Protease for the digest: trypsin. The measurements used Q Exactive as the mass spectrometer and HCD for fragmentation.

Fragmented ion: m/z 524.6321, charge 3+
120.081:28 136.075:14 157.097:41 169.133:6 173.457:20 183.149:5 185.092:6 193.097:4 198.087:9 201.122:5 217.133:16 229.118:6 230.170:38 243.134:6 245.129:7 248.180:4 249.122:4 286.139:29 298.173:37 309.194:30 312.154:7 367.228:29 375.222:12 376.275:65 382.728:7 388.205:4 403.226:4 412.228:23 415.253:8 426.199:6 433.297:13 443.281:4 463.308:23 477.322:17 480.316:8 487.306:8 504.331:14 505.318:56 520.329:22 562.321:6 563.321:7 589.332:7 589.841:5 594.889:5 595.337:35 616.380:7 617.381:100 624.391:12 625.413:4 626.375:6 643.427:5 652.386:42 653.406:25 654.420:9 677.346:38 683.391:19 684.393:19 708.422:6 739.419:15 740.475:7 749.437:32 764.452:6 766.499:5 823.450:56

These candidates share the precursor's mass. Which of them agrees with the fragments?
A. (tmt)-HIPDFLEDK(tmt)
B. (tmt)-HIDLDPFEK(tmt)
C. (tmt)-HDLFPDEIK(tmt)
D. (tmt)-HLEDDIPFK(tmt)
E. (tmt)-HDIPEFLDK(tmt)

B, i.e. (tmt)-HIDLDPFEK(tmt). b and y ions matched to peaks: 3 for A, 12 for B, 4 for C, 3 for D and 4 for E.

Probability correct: 99%
Peak assignments: {"Imm-F": 120.081, "tag ion": 230.170, "b3++": 298.173, "b1": 367.228, "y4++": 375.222, "y1": 376.275, "b5-H2O++": 403.226, "b5++": 412.228, "b2": 480.316, "y2-H2O": 487.306, "y2": 505.318, "b3": 595.337, "y3": 652.386, "b4": 708.422, "y4": 749.437, "b5": 823.450}